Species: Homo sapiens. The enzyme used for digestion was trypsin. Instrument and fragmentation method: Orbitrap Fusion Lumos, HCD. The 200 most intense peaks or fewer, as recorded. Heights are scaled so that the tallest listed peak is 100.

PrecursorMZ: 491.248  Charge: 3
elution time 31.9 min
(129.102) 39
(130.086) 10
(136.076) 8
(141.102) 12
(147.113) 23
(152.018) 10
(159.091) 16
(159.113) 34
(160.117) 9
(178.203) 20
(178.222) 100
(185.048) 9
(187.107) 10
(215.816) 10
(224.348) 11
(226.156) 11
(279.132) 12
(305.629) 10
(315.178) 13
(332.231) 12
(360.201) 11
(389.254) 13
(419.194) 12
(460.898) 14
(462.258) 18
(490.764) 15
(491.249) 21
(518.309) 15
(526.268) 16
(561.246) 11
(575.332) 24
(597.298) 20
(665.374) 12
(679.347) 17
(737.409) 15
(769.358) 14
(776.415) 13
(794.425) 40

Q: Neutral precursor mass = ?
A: It is 1470.722 Da, since (m/z − 1.00728) × 3 gives that value.

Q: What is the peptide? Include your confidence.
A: KPNEGADGQWK(gg)K (99%)

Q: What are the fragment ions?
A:
147.113,y1 +K
389.254,y2 +K(gg)
575.332,y3 +W
226.156,b2 +KP
526.268,b5 +NEG
597.298,b6 +A
769.358,b8 +DG
129.102,y1-18
130.086,y1-17
491.249,parent^3
159.091,Imm-W

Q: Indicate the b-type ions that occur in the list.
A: b2, b5, b6 and b8.